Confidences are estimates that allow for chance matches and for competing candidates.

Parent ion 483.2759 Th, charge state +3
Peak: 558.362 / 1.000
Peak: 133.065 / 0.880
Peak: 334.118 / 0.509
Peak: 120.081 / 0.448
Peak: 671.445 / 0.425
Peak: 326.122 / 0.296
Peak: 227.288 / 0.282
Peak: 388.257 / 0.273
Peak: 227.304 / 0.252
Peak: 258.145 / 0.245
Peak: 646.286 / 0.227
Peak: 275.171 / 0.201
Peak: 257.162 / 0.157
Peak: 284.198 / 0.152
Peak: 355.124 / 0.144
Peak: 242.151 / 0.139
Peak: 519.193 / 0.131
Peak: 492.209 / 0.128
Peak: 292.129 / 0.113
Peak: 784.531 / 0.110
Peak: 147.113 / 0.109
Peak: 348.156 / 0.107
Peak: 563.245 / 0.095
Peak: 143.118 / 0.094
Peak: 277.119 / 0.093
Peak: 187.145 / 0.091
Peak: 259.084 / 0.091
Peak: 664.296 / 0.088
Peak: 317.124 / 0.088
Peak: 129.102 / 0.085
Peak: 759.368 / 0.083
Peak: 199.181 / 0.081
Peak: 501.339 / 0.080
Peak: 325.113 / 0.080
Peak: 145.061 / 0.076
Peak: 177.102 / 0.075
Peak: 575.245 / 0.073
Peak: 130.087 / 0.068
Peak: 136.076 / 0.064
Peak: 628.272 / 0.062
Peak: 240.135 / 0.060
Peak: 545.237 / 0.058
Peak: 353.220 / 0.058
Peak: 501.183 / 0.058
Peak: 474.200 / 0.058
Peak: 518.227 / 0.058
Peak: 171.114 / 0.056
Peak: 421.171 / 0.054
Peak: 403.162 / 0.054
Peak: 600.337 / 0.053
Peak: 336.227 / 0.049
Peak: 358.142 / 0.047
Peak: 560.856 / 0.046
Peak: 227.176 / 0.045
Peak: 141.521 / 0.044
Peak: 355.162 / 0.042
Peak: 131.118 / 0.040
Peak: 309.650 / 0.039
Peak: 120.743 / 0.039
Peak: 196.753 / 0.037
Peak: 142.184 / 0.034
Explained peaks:
147.113  y1 +K
275.171  y2 +Q
388.257  y3 +L
501.339  y4 +L
558.362  y5 +G
671.445  y6 +I
336.227  y6++
784.531  y7 +L
145.061  b2 +SG
292.129  b3 +F
421.171  b4 +E
492.209  b5 +A
563.245  b6 +A
664.296  b7 +T
129.102  y1-H2O
130.087  y1-NH3
257.162  y2-H2O
258.145  y2-NH3
403.162  b4-H2O
474.200  b5-H2O
545.237  b6-H2O
646.286  b7-H2O
759.368  b8-H2O
143.118  int IG-CO
171.114  int IG
199.181  int LI-CO
227.176  int LI
242.151  int LQ
277.119  int FE
284.198  int LIG
348.156  int FEA
120.081  immonium F
Top candidate: SGFEAATLIGLLQK
Posterior probability: 0.99
Lower-ranked matches: nothing close
Mods: none
Error: -1.6 ppm
Bond coverage: 12 of 13
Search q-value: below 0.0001

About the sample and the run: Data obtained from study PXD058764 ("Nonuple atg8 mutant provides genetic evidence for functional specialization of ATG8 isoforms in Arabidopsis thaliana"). Organism: Arabidopsis thaliana. Sample details: strain: Col-0; material: seedlings, 7-day-old; extract: streptavidin pull-down of biotinylated proteins, on-bead trypsin digest. Digestion: trypsin. MS2 spectra: HCD, acquired on Orbitrap Exploris 480.